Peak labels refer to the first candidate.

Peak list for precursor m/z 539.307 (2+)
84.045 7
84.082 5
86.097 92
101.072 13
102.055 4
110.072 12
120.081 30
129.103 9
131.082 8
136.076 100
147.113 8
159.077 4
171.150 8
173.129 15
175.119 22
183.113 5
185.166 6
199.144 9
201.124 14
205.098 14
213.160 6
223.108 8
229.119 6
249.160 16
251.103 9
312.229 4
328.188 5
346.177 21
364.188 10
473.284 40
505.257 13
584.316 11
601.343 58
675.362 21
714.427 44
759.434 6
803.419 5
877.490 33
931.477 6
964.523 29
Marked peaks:
175.119  y1 +R
473.284  y4 +GQL
601.343  y5 +Q
714.427  y6 +L
877.490  y7 +Y
964.523  y8 +S
201.124  b2 +LS
364.188  b3 +Y
584.316  y5-NH3
183.113  b2-H2O
346.177  b3-H2O
173.129  a2
223.108  internal SY-CO
251.103  internal SY
84.045  Q-NH3 immonium
86.097  L/I immonium
101.072  Q immonium
136.076  Y immonium
ID: LSYLQGQLR - confident, 99%
Chemical formula: C48H80N14O14
Share of listed intensity explained: 72%
Bonds covered: 6 of 8
Protein match: Peptide chain release factor 2 (prfB, A0ABY3Z5C9)
Residues: 70-78

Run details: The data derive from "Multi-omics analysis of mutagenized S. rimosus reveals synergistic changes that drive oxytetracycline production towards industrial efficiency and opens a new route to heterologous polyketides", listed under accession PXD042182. The sample derives from Streptomyces rimosus subsp. rimosus. Sample details: material: cells. Enzyme: trypsin. The instrument in this experiment was Q Exactive HF. Processing: isotope clusters collapsed and converted to charge 1; other peaks left as measured.